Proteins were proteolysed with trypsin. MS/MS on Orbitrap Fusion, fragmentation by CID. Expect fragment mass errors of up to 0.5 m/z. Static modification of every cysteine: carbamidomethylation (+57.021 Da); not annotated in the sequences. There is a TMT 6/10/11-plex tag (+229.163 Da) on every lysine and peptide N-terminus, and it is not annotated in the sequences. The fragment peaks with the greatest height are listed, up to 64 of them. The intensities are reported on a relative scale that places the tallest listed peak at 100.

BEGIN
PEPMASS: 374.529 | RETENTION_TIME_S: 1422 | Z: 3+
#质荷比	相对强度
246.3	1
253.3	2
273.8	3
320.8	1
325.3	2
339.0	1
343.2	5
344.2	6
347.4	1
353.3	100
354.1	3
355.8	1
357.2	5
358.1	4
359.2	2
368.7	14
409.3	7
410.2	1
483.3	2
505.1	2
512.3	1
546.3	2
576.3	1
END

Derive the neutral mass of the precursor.
1120.565 Da [(m/z − 1.00728) × 3].

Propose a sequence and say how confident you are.
QM[Oxidation]AHYAR [99%]

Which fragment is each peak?
273.8 y4(2+), 357.2 b4(2+), 368.7 precursor-H2O(3+), 409.3 y3, 410.2 y3 isotope, 546.3 y4

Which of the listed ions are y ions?
y3 and y4.

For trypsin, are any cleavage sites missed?
No missed sites.